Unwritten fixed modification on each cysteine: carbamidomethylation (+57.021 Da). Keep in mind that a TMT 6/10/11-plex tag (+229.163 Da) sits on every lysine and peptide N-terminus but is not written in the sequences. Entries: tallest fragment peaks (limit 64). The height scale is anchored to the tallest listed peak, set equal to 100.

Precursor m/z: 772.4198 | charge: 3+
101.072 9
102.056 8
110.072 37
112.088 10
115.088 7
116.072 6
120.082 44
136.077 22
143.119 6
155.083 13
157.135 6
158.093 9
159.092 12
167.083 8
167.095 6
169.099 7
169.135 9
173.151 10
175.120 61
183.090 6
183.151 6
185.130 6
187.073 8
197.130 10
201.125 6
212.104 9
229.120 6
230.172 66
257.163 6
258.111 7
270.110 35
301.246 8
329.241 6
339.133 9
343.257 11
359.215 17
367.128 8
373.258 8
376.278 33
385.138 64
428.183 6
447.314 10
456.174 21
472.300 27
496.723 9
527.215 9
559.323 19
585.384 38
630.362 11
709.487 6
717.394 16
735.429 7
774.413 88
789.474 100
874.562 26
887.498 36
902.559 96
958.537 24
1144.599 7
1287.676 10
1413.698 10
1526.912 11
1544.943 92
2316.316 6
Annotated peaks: 789.474 is b5 | 902.559 is b6 | 774.413 is y8 | 230.172 is intact tag | 385.138 is PGDD internal | 175.120 is y1 | 120.082 is Imm-F | 585.384 is b3 | 887.498 is y9 | 270.110 is PGD internal | 472.300 is b2 | 874.562 is a6 | 958.537 is y10 | 456.174 is PGDDA internal | 559.323 is y5 | 359.215 is b1 | 717.394 is y7 | 155.083 is PG internal | 630.362 is y6 | 1413.698 is y15 | 112.088 is Imm-R-NH3 | 158.093 is y1-NH3 | 527.215 is PGDDAA internal | 373.258 is y3 | 187.073 is DA internal | 102.056 is Imm-E | 258.111 is DAA internal | 1144.599 is y12 | 157.135 is AL-CO internal | 201.125 is EV-CO internal | 257.163 is y2-NH3 | 185.130 is AL internal | 229.120 is EV internal
Match: ELLFGLPGDDAALGSAGEVVR - 99%
Bond coverage: 14 of 20; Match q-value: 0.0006; Source protein: DUF3492 domain-containing protein (H16_B2199, Q0JZ43); Position in protein: 431-451; Observed mass: 2314.238 Da

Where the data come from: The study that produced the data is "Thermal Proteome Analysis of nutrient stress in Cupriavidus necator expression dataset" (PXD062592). Sample origin: Cupriavidus necator H16. The sample: strain: H16; material: cells. The digesting enzyme was trypsin. Instrument used: Q Exactive. These are deconvoluted peaks, so an ion of higher charge, the precursor included, can appear at its 1+ m/z.